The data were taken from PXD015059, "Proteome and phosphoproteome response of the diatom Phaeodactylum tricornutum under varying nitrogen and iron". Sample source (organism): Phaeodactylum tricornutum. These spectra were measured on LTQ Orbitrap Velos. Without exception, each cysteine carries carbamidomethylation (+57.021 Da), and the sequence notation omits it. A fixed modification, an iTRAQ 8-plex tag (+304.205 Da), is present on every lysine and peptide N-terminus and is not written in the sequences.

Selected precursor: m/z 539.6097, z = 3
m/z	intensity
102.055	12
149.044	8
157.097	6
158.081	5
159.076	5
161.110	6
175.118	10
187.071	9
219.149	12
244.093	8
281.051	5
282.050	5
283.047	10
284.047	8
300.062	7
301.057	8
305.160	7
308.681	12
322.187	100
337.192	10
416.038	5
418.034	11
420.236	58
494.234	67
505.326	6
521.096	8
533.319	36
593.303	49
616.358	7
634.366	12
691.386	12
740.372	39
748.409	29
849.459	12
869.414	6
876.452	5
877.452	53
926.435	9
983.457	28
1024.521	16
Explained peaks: 175.118 = y1 +R, 322.187 = y2 +F, 494.234 = y4 +GD, 593.303 = y5 +V, 740.372 = y6 +F, 869.414 = y7 +E, 926.435 = y8 +G, 983.457 = y9 +G, 420.236 = b1 +D, 533.319 = b2 +I, 634.366 = b3 +T, 691.386 = b4 +G, 748.409 = b5 +G, 877.452 = b6 +E, 1024.521 = b7 +F, 305.160 = y2-NH3, 616.358 = b3-H2O, 505.326 = a2, 849.459 = a6, 157.097 = int(VG), 159.076 = int(TG), 187.071 = int(GE), 244.093 = int(GGE), 102.055 = Imm-E
Sequence: DITGGEFVGDFR
Certainty: 99%
PTMs: only the fixed ones
Molecular formula: C65[13C]7H109N18[15N]O23
Calculated mass: 1615.8149 Da
Error: -4.7 ppm
Intensity explained: 83%
Bond coverage: 10 of 11
Stretches of unproven order: G9-D10